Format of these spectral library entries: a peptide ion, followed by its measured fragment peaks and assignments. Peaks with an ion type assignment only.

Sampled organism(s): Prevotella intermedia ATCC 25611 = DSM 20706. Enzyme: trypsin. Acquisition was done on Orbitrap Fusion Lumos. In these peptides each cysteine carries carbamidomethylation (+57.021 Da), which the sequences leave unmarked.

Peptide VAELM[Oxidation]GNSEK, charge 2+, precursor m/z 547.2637
(84.081) 16 = immonium K-NH3
(86.097) 55 = immonium L/I
(102.055) 12 = immonium E
(129.103) 84 = y1-H2O
(130.087) 15 = y1-NH3
(143.119) 87 = a2
(147.114) 32 = y1
(171.114) 100 = b2
(258.146) 11 = y2-H2O
(300.158) 31 = b3
(314.173) 10 = AEL internal
(363.189) 11 = y3
(397.692) 19 = y7²⁺
(534.257) 59 = y5
(617.295) 22 = b6
(681.294) 49 = y6
(730.379) 30 = y7-CH4SO
(794.378) 49 = y7
(818.374) 12 = b8
(859.423) 35 = y8-CH4SO
(905.409) 15 = y8-H2O
(923.422) 61 = y8
(930.460) 20 = y9-CH4SO
(994.459) 51 = y9
Posterior probability: 99%